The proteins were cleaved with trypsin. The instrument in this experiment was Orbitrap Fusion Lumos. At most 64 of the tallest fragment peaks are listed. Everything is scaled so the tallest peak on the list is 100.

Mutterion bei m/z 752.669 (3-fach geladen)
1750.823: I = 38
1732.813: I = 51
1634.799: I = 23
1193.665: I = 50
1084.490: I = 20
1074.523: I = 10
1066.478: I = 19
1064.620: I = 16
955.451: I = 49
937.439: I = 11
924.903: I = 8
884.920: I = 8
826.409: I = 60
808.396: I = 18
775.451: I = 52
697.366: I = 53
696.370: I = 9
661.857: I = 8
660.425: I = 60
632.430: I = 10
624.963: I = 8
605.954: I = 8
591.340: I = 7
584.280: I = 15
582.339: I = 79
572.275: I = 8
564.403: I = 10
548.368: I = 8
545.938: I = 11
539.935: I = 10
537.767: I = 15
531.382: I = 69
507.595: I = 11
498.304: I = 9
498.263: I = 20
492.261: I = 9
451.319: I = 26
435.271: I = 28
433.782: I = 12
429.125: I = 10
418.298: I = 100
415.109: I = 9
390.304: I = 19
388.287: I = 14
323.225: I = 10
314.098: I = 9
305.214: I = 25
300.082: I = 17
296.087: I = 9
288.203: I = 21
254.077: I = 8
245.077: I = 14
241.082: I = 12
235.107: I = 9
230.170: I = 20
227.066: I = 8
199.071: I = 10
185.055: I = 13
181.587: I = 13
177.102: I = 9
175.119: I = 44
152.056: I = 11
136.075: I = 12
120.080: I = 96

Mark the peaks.
175.12 -> y1, 288.20 -> y2, 435.27 -> y3, 582.34 -> y4, 697.37 -> y5, 826.41 -> y6, 955.45 -> y7, 1084.49 -> y8, 418.30 -> b1, 531.38 -> b2, 660.43 -> b3, 775.45 -> b4, 808.40 -> y6-H2O, 937.44 -> y7-H2O, 1066.48 -> y8-H2O, 1074.52 -> b7-H3PO4, 390.30 -> a1, 632.43 -> a3, 227.07 -> int. ED-H2O, 245.08 -> int. ED, 120.08 -> Imm-F, 305.21 -> tag ion

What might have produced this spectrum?
[+304.2071]-LLEDDS[+79.9663]DEEEDFFLR
Estimated confidence: firm, 99%